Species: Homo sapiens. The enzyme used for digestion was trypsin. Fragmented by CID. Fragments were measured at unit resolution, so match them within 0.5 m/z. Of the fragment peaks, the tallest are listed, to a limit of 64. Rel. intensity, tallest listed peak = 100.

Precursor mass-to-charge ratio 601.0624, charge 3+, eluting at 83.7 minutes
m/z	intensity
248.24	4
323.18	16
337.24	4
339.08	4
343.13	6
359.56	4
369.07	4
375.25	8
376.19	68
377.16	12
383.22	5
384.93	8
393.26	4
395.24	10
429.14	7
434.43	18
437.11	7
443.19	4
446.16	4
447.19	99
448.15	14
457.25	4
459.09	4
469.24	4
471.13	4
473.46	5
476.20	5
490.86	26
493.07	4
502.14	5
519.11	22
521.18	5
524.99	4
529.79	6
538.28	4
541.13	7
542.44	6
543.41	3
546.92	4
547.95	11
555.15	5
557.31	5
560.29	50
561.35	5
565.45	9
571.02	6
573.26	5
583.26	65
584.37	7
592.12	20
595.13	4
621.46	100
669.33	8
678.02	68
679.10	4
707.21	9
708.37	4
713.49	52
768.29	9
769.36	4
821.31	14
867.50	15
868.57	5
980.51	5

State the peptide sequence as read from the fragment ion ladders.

At charge 3+, a precursor m/z of 601.0624 gives a neutral mass of 1800.165 Da.

y series, reading in from the C-terminus, initial value water plus a proton (19.018):
y1 376.19: +357.17 = K(+229.16)
y2 447.19: +71.00 = A
y3 560.29: +113.10 = L/I
y4 707.21: +146.92 = F
y5 821.31: +114.10 = N
Whole peptide (MH+) minus the last y ion: 979.86 = a stretch that the mass alone does not identify

b series read N-terminus first; origin at a proton (1.007):
b1 343.13: +342.12 = L/I with the terminal +229.16
b? 768.29: +425.16 = a stretch that the mass alone does not identify
b? 867.50: +99.21 = V
b? 980.51: +113.01 = L/I

Partial sequence: [TMT6plex]-L<425.16>VLNFLAK[TMT6plex]. L stands for leucine or isoleucine, which have the same mass.

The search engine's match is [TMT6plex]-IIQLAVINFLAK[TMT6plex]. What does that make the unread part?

425.16 Da is IQLA, whose residues add up to 425.264.
Peptide mass: 1800.164 Da (calculated).

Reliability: 99%
Matched peaks:
- b1+, 343.13
- y1+, 376.19
- y1+ iso1, 377.16
- b6++, 434.43
- y2+, 447.19
- y2+ iso1, 448.15
- b7++, 490.86
- b8++, 547.95
- y3+, 560.29
- y3+ iso1, 561.35
- b9++, 621.46
- b10++, 678.02
- y4+, 707.21
- y4+ iso1, 708.37
- b11++, 713.49
- b5+, 768.29
- b5+ iso1, 769.36
- y5+, 821.31
- b6+, 867.50
- b6+ iso1, 868.57
- b7+, 980.51